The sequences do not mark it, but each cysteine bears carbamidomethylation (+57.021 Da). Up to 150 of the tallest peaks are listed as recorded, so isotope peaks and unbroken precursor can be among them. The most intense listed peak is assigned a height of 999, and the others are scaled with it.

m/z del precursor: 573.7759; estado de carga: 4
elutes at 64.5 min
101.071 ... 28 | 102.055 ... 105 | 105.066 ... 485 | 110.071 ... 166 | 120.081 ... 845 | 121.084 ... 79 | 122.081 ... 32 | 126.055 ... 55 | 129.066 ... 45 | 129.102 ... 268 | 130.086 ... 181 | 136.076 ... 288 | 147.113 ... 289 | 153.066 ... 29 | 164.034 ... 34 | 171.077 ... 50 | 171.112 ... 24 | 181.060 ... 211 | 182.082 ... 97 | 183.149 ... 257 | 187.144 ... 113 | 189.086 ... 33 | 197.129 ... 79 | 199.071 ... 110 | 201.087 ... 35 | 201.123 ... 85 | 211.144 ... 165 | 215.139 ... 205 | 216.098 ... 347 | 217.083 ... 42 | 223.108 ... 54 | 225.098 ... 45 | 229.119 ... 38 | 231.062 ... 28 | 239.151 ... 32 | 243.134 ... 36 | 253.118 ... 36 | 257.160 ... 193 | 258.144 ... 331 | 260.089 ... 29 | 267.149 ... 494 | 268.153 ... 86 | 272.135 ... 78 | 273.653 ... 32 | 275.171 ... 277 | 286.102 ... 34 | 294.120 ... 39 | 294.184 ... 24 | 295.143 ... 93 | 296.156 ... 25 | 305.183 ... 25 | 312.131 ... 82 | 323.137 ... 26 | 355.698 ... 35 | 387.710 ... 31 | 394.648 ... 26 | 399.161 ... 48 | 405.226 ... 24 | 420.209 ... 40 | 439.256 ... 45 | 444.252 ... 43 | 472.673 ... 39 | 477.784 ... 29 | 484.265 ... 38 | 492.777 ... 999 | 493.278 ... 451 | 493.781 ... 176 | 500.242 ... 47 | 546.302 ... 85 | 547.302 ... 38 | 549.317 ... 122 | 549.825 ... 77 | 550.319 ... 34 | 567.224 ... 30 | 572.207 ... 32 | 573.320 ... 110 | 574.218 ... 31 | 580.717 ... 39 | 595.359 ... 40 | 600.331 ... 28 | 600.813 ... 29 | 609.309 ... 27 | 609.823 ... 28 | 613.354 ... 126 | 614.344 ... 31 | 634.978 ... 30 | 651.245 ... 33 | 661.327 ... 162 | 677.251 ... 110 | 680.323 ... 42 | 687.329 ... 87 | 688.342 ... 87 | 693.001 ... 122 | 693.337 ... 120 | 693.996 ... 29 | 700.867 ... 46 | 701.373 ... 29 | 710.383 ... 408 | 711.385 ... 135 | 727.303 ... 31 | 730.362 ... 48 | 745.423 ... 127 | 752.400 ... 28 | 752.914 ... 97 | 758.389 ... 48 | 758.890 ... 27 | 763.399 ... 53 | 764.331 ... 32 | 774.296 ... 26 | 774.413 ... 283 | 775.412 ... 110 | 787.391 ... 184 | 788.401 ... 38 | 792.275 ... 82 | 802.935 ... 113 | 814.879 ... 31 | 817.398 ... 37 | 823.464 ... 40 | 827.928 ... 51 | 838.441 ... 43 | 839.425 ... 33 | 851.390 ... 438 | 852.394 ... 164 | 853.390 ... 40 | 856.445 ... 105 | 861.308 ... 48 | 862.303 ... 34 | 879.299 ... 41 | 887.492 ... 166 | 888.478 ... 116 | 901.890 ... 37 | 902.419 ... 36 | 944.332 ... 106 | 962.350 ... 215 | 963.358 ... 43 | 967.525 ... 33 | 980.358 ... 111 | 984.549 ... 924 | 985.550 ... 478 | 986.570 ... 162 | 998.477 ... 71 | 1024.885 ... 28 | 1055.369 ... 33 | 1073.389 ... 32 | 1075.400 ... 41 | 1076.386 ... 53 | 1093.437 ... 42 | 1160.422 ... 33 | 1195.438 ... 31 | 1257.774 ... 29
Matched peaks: 101.071 imm Q; 110.071 imm H; 129.102 y1-H2O; 130.086 y1-NH3; 136.076 imm Y; 147.113 y1; 199.071 b2-NH3; 216.098 b2; 257.160 y2-H2O; 258.144 y2-NH3; 273.653 y4++; 275.171 y2; 286.102 b3-NH3; 294.120 int SSH-H2O; 312.131 int SSH; 387.710 y6++; 399.161 int SSHS; 439.256 int PLID; 444.252 y7++; 484.265 y8-NH3++; 492.777 y8++; 493.278 y8++ isotope; 493.781 y8++ 2nd isotope; 546.302 y4; 547.302 y4 isotope; 549.317 y9++; 595.359 int PLIDR; 661.327 y5; 693.001 y18+++; 693.337 y18+++ isotope; 700.867 y12++; 701.373 y12++ isotope; 710.383 int PLIDRN[Deamidated]; 711.385 int PLIDRN[Deamidated] isotope; 758.389 y13++; 758.890 y13++ isotope; 774.413 y6; 775.412 y6 isotope; 887.492 y7; 967.525 y8-NH3; 984.549 y8; 985.550 y8 isotope; 1076.386 b10-H2O; 1195.438 b11
Rank 1: SQSSHSYDDSTLPLIDRN[Deamidated]QK
Certainty: almost certain, 98%
Elemental formula: C95H150N28O38; Calculated monoisotopic mass: 2291.0666 Da; Precursor error: +3.4 ppm; Bond coverage: 11 of 19; Taxon: Homo sapiens; Observed mass: 2291.074 Da

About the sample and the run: Sample source (organism): Homo sapiens. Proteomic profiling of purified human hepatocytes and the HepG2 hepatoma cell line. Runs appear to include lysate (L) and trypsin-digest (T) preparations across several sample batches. Enzyme used for proteolysis: trypsin. Fragmentation mode: HCD.